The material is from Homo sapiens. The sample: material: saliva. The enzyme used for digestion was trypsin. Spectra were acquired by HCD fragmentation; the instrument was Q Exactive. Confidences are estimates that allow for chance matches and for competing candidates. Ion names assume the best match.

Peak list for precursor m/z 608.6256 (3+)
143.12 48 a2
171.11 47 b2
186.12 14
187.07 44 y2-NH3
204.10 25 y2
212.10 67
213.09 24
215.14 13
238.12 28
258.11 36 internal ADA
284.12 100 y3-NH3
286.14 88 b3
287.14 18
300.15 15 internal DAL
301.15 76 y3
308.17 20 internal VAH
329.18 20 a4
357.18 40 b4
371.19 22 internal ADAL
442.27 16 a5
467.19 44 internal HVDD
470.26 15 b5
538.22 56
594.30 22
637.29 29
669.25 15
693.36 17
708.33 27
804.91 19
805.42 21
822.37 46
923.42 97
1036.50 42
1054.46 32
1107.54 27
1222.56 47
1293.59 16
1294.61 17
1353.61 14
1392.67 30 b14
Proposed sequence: VADALTNAVAHVDDMPNA
Probability: 90%
Modified residues: none | Elemental formula: C76H122N22O28S | Theoretical neutral mass: 1822.8520 Da | Share of listed intensity explained: 49% | Backbone bonds with an ion: 7 of 17 | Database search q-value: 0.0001 | From protein: Hemoglobin subunit alpha (HBA1, P69905) | Location: 63-80 | Measured neutral mass: 1822.855 Da | Peptide ends: one end was not made by the enzyme